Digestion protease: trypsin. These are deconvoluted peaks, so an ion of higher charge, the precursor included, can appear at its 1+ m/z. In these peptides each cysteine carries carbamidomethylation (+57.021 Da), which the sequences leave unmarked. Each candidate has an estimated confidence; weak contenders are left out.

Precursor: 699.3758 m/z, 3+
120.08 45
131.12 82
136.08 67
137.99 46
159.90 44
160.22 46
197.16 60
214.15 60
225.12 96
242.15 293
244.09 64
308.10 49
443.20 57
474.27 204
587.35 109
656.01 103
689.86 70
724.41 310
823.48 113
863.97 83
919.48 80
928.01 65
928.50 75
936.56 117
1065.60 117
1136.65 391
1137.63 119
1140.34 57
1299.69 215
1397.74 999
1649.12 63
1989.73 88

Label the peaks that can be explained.
- 136.08: imm Y
- 214.15: a2
- 225.12: b2-NH3
- 242.15: b2
- 244.09: internal-EN
- 474.27: y4
- 587.35: y5
- 724.41: y6
- 823.48: y7
- 863.97: y15++
- 919.48: y16-NH3++
- 936.56: y8
- 1065.60: y9
- 1136.65: y10
- 1299.69: y11

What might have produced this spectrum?
IQQLENAYAELVHLAVER (secure)

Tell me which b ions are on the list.
b2.

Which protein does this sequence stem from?
Spectrin beta chain, non-erythrocytic 2 (LOC118267743, A0A9R0DMT1, Spodoptera frugiperda), residues 610 to 627 (other genes whose proteins hold it: 1).

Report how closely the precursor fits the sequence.
theoretical_mz=699.3760; error=-0.3 ppm.

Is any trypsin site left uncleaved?
There are none.